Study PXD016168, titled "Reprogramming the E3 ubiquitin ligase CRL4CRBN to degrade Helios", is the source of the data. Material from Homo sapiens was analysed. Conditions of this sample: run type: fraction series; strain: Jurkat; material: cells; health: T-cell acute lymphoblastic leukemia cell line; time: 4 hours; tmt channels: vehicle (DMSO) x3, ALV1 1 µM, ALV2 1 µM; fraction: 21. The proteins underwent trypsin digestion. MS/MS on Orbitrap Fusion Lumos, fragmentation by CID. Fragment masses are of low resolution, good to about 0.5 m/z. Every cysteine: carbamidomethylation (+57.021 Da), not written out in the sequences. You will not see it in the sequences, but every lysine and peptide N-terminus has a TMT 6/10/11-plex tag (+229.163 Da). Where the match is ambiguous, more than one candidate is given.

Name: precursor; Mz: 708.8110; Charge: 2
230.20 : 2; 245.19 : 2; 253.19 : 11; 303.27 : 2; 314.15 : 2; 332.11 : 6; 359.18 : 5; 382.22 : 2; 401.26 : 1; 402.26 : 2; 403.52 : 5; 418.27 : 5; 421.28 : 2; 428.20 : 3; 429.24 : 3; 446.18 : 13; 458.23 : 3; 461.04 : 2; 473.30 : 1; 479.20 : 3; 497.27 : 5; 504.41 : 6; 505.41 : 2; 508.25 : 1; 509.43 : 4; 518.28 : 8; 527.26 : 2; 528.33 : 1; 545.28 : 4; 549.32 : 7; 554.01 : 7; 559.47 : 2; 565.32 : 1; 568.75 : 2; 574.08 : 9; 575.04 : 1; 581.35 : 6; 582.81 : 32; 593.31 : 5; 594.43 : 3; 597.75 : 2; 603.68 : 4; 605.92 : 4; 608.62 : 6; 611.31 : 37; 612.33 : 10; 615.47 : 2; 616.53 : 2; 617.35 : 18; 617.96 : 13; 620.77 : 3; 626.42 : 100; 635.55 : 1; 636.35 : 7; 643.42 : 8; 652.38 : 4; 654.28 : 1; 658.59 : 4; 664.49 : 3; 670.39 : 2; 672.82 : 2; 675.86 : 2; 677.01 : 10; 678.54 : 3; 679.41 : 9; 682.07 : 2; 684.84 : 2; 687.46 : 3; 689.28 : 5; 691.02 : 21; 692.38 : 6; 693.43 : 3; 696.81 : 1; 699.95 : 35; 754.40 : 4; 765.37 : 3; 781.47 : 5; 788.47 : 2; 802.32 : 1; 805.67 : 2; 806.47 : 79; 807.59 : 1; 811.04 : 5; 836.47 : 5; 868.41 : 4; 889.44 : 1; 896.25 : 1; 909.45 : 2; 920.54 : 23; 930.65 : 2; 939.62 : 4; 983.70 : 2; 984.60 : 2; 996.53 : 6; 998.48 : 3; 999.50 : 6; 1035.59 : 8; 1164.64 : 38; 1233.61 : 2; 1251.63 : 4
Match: GDM(ox)SAVNDESF - almost certain, 99%
Molecular formula: C55[13C]4H90N13[15N]O24S; Theoretical neutral mass: 1415.6078 Da; Intensity explained: 41%; From protein: RING1 and YY1-binding protein (RYBP, Q8N488); Protein positions: 218-228; Observed mass: 1415.607 Da; Order not shown by the fragments: G1-M3, A5-V6
Fragment ions: y2+ = 253.19, y4+ = 497.27, y5+ = 611.31, y7+ = 781.47, y8+ = 868.41, b3+ = 549.32, b4+ = 636.35, b6+ = 806.47, b7+ = 920.54, b8+ = 1035.59, b9+ = 1164.64, b10+ = 1251.63, y4-H2O+ = 479.20, y5-H2O+ = 593.31, y6-H2O+ = 692.38, y9-NH3+ = 998.48, b10-H2O+ = 1233.61, a5+ = 679.41, precursor-H2O++ = 699.95, y5+ isotope = 612.33, b6+ isotope = 807.59